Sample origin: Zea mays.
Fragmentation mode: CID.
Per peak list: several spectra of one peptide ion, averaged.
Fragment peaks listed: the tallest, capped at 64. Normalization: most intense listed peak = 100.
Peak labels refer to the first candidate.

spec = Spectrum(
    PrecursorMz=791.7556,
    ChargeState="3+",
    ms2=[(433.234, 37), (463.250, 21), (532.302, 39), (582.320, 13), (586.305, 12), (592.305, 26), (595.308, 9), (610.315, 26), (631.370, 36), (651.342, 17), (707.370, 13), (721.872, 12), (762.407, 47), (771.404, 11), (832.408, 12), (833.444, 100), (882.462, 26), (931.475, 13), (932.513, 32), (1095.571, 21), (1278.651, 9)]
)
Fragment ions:
y5	433.234
y6	532.302
y7	631.370
y8	762.407
y9	833.444
y10	932.513
y11	1095.571
y18 2+	882.462
b4	463.250
b5	610.315
b6	707.370
b12	1278.651
b5-H2O	592.305
a5	582.320
Interpretation: ITFTFPVINSSAYVAMVVTGAGK (90%)
Modifications: none
Formula: C110H173N25O31S
Residues whose order the peaks leave open: I1-T4, V7-A12, T19-K23